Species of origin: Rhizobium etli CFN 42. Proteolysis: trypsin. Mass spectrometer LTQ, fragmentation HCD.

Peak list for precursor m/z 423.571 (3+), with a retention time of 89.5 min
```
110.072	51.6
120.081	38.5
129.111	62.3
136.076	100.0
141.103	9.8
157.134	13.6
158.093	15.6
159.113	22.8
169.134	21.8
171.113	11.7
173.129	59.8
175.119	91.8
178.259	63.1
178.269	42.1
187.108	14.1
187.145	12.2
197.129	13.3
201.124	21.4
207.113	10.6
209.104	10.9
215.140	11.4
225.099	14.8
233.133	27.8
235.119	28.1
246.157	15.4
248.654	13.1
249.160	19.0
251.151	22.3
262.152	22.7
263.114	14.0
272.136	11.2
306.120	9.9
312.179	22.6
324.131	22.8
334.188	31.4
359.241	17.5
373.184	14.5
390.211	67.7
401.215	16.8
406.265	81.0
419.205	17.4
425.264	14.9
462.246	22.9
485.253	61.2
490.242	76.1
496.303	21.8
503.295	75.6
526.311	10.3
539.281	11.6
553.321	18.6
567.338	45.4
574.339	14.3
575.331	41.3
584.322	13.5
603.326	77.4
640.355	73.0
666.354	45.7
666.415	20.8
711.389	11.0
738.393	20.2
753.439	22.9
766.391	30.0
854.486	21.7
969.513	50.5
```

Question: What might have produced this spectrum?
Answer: VSIDTLSQLHR 99%

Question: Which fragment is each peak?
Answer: y1 (175.119); y5 (640.355); imm. H (110.072); y8 (969.513); y6 (753.439); a2 (159.113); y2 (312.179); y7 (854.486); y4 (553.321); y1-NH3 (158.093); y3 (425.264); b2 (187.108); b10-NH3 2+ (539.281)

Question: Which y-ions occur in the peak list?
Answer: y1, y2, y3, y4, y5, y6, y7 and y8.

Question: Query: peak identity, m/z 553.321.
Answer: m/z 553.321 represents y4, namely the last 4 residues (QLHR), charge 1+.

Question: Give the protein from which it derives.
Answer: Probable arylamine N-acetyltransferase protein (RHE_PE00167, Q2K0G0), residues 33 to 43 (other genes whose proteins hold it: 1).

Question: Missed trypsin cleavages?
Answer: No.